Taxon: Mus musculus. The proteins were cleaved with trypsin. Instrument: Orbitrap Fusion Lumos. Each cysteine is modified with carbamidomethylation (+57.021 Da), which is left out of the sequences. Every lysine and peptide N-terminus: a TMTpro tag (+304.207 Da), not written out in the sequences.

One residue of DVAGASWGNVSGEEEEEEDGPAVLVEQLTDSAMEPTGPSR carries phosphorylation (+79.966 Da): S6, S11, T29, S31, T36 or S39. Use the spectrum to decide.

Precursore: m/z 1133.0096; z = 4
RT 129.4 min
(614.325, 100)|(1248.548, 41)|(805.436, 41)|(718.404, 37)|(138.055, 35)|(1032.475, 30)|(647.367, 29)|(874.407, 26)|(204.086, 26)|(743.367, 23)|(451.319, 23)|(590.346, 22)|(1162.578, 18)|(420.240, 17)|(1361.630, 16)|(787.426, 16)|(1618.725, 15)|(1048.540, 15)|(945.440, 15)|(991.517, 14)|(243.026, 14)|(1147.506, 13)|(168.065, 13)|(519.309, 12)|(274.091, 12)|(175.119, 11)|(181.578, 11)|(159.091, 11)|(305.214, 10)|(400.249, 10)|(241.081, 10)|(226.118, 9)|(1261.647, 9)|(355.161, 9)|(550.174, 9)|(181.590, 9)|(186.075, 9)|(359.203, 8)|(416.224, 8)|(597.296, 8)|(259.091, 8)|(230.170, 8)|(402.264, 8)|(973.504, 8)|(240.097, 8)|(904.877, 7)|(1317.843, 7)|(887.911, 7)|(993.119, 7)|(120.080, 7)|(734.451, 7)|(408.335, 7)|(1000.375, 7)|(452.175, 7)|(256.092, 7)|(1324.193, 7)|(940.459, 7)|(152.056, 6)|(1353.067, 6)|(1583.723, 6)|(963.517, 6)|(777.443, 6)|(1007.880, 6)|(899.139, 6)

When tested against b6 at 805.436, b8 at 1048.540 and b9 at 1162.578, the placement at S11 holds and the placement at S6 does not. Fits S11, not T29: y12 at 1248.548, y13 at 1361.630 and y15 at 1618.725. There is a fit between y12 at 1248.548, y13 at 1361.630 and y15 at 1618.725 and S11, and none between y12 at 1248.548, y13 at 1361.630 and y15 at 1618.725 and S31. The location is S11: DVAGASWGNVS(ph)GEEEEEEDGPAVLVEQLTDSAMEPTGPSR.

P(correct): 99%
Annotation:
| m/z | ion |
|---|---|
| 175.12 | y1 |
| 359.20 | y3 |
| 416.22 | y4 |
| 614.33 | y6 |
| 743.37 | y7 |
| 874.41 | y8 |
| 945.44 | y9 |
| 1032.48 | y10 |
| 1147.51 | y11 |
| 1248.55 | y12 |
| 1361.63 | y13 |
| 1618.73 | y15 |
| 420.24 | b1 |
| 519.31 | b2 |
| 590.35 | b3 |
| 647.37 | b4 |
| 718.40 | b5 |
| 805.44 | b6 |
| 991.52 | b7 |
| 1048.54 | b8 |
| 1162.58 | b9 |
| 1261.65 | b10 |
| 597.30 | y6-NH3 |
| 787.43 | b6-H2O |
| 973.50 | b7-H2O |
| 777.44 | a6 |
| 963.52 | a7 |
| 226.12 | internal GPA |
| 241.08 | internal EE-H2O |
| 259.09 | internal EE |
| 159.09 | W immonium |
| 305.21 | tag ion |